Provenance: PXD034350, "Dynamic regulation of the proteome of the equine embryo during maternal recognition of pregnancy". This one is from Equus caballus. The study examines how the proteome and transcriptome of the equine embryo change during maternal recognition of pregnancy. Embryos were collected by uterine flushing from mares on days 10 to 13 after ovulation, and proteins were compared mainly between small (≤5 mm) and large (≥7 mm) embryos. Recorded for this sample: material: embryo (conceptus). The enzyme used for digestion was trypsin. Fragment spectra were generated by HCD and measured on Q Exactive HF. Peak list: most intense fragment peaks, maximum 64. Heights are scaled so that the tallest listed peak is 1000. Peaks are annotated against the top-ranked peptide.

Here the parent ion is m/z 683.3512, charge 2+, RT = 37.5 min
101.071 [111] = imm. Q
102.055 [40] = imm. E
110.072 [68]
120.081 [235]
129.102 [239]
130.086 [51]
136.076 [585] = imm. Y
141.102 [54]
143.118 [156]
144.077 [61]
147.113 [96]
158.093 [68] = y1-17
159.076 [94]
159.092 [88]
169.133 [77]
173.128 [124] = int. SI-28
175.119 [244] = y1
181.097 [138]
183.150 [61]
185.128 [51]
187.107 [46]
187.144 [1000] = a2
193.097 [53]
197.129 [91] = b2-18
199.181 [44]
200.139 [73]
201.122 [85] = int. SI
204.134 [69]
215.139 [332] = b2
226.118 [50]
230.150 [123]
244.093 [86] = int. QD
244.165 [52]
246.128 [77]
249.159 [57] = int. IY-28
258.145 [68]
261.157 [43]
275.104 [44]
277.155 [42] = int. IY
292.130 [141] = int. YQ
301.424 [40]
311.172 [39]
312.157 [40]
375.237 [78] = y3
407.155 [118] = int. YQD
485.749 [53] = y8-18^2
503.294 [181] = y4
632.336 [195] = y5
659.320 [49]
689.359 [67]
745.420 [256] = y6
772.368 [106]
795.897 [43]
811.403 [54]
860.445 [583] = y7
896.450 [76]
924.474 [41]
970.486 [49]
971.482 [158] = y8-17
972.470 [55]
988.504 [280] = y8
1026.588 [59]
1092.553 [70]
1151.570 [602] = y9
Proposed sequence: TIYQDLEQSIR [very strong]
Modified residues: none
Formula: C59H96N16O21
Calculated mass: 1364.6936 Da
Matched intensity: 65%
Bond coverage: 8 of 10
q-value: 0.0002
Species: Equus caballus
Precursor neutral mass: 1364.688 Da
Order taken from the database: T1-I2, S9-I10